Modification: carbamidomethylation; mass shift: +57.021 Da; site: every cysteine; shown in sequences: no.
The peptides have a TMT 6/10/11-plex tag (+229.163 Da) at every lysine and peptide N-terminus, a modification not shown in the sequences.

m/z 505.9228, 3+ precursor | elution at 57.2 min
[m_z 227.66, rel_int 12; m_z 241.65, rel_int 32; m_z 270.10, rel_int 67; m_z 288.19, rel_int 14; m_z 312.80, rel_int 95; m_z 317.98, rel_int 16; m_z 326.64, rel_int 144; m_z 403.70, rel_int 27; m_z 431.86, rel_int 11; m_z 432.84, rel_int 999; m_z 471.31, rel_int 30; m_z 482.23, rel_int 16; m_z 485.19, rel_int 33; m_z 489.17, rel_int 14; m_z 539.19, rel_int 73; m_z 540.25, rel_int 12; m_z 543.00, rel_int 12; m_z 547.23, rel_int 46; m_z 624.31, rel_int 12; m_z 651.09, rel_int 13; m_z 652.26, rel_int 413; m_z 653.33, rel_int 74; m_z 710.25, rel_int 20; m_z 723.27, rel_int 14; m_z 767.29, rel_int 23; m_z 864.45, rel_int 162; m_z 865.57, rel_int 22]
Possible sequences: {"DHGLPGYN[Deamidated]AWR": "99%"}
Modified residues: deamidation on N8
Formula: C66[13C]4H99N18[15N]O19
Calculated monoisotopic mass: 1514.7469 Da
Intensity explained: 90%
Cleavages seen: 6 of 10
Stretches of unproven order: D1-H2, N8-R11
Labelled peaks:
547.23,y4
710.25,y5 +Y
767.29,y6 +G
864.45,y7 +P
432.84,y7^2+
482.23,b2 +DH
241.65,b2^2+
539.19,b3 +G
270.10,b3^2+
652.26,b4 +L
326.64,b4^2+
403.70,b6^2+ +PG
485.19,b7^2+ +Y
540.25,b3 iso1
653.33,b4 iso1
865.57,y7 iso1

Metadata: Sample: Homo sapiens. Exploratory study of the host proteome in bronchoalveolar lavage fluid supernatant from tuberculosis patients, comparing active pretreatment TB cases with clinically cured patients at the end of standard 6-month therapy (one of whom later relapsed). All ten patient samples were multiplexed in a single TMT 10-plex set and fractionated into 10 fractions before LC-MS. The peptides come from proteins digested with trypsin. Mass spectrometer: Orbitrap Fusion Lumos. Fragmentation method: CID. The fragment scans are low resolution (about ±0.5 m/z).